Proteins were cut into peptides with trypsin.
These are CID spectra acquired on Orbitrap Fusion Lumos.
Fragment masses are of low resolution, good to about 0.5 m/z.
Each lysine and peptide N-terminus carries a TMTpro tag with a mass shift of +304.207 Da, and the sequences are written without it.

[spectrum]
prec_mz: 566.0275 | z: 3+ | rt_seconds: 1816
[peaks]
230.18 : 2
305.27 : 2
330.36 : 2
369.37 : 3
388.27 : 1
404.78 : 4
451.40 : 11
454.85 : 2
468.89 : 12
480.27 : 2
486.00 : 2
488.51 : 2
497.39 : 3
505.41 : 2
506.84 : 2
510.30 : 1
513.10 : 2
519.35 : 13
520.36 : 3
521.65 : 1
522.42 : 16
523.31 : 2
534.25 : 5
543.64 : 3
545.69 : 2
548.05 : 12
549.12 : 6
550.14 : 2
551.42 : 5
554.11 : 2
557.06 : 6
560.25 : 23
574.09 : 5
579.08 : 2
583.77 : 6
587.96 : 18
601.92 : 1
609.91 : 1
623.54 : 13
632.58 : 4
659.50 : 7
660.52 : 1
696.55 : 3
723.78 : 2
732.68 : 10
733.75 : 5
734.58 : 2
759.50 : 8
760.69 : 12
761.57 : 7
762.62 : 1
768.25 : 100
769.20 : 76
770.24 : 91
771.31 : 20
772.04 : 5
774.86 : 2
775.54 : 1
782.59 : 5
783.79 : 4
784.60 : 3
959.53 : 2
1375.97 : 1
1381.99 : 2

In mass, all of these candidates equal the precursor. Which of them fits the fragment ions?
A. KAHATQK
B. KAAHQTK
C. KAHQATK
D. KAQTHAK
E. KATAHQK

Answer: D
b and y ions with a match: 7 for A, 6 for B, 6 for C, 13 for D and 8 for E.

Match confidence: 0.99
Fragment assignments: {"330.36": "y3++", "369.37": "b1++", "404.78": "b2++", "451.40": "y1+", "468.89": "b3++", "505.41": "y2-NH3+", "519.35": "b4++", "522.42": "y2+", "523.31": "y2+ iso1", "560.25": "parent-H2O+++", "579.08": "b5-H2O++", "587.96": "b5++", "623.54": "b6++", "659.50": "y3+", "660.52": "y3+ iso1", "760.69": "y4+", "761.57": "y4+ iso1", "959.53": "y6+"}